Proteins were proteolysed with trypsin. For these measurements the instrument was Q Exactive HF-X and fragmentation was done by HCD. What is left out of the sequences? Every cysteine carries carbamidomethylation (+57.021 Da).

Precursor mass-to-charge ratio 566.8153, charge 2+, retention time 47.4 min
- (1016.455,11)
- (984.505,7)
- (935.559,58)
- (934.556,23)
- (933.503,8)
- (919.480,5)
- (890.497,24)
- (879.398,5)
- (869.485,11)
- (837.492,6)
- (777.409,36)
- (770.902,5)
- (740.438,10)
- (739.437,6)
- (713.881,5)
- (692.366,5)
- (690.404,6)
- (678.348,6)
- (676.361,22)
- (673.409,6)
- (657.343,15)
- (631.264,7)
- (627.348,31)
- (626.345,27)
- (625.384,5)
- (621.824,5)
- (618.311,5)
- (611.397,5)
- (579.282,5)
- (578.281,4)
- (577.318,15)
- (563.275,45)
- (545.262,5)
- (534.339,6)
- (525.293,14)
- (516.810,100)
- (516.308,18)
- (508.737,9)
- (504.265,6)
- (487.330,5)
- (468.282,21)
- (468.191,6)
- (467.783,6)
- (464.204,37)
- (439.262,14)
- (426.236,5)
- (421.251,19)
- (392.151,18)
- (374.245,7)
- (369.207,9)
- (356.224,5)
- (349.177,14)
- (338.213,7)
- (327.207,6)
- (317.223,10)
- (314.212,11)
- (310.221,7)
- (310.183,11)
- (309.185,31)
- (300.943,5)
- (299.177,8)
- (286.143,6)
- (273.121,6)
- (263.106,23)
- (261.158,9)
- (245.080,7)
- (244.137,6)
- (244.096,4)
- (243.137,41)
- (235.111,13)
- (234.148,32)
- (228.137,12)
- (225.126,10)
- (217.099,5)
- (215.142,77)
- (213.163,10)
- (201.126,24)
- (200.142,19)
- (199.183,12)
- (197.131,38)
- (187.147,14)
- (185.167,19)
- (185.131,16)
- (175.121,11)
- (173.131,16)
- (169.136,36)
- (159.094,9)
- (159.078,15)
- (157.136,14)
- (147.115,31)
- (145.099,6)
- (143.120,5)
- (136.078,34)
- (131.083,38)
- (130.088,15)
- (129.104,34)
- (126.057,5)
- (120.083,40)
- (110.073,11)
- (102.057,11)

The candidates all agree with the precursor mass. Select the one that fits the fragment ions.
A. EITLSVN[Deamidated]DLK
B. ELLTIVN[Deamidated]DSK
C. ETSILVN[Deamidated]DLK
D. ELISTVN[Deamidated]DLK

(B)

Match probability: 99%
Fragment annotation: 102.057 (a1); 129.104 (y1-H2O); 130.088 (y1-NH3); 147.115 (y1); 215.142 (a2); 225.126 (b2-H2O); 234.148 (y2); 243.137 (b2); 314.212 (internal TIV); 338.213 (b3-H2O); 349.177 (y3); 356.224 (b3); 439.262 (b4-H2O); 464.204 (y4); 545.262 (y5-H2O); 563.275 (y5); 676.361 (y6); 777.409 (y7); 890.497 (y8)